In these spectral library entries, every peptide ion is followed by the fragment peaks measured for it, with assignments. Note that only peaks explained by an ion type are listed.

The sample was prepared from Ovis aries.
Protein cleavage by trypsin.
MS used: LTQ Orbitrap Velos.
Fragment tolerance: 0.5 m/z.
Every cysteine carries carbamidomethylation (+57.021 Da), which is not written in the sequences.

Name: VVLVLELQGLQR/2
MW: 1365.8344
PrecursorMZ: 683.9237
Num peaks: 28
199.16 4 b2
303.14 20 y2
312.25 17 b3
383.39 5 a4
411.31 18 b4
416.29 14 y3
473.34 100 y4
496.41 4 a5
524.43 12 b5
601.42 42 y5
653.48 26 b6
654.50 6 b6 M+1
714.51 29 y6
738.58 4 a7
766.59 38 b7
825.62 5 y7-H2O
826.60 6 y7-NH3
843.57 46 y7
894.64 52 b8
938.68 5 y8-H2O
939.56 7 y8-NH3
951.74 9 b9
956.64 42 y8
1038.68 4 y9-NH3
1055.75 16 y9
1064.73 24 b10
1168.82 11 y10
1192.84 9 b11
Confidence: 0.99

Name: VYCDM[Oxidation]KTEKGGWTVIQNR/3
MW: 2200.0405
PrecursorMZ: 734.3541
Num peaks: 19
235.08 47 a2
263.08 29 b2
417.30 23 y3
530.30 79 y4
531.22 24 y4 M+1
538.19 25 b4
579.97 39 y10++
612.40 28 y5-NH3
629.41 100 y5
647.35 42 y16+++
832.53 47 y14++
890.37 48 y15++
916.64 43 y7
970.36 89 y16++
973.80 26 y8
1030.78 83 y9
1031.70 31 y9 M+1
1043.47 42 b8
1051.66 23 y17++
Confidence: 0.99

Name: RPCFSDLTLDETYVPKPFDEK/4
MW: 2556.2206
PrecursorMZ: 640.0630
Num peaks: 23
258.14 12 y2-H2O
276.11 16 y2
480.31 20 y8++ or b8-H2O++
489.43 47 b8++
527.87 12 y13+++
545.83 14 b9++
594.50 8 b10-H2O++
612.51 9 y10++
677.33 8 y11++
734.58 100 y12++
763.45 21 y6
764.50 9 y6 M+1
791.19 65 y13++
832.52 10 y14-H2O++
841.84 20 y14++
860.53 17 y7
861.58 5 y7 M+1
876.48 22 b7
877.48 11 b7 M+1
959.61 19 y8
960.68 8 y8 M+1
977.58 36 b8
978.59 8 b8 M+1
Confidence: 0.99

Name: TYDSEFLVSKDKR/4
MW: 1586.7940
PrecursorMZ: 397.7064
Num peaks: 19
120.12 38 immonium F
175.08 16 y1
237.10 60 a2
265.07 21 b2
303.22 63 y2
317.32 23 y5++
331.63 15 y8+++
366.81 100 y6++
423.38 65 y7++
442.00 23 y11+++
449.16 13 b4-H2O
467.23 10 b4
496.96 55 y8++
578.29 19 b5-H2O
579.33 4 b5-H2O M+1
596.24 32 b5
597.34 7 b5 M+1
743.32 21 b6
744.43 8 b6 M+1
Confidence: 0.99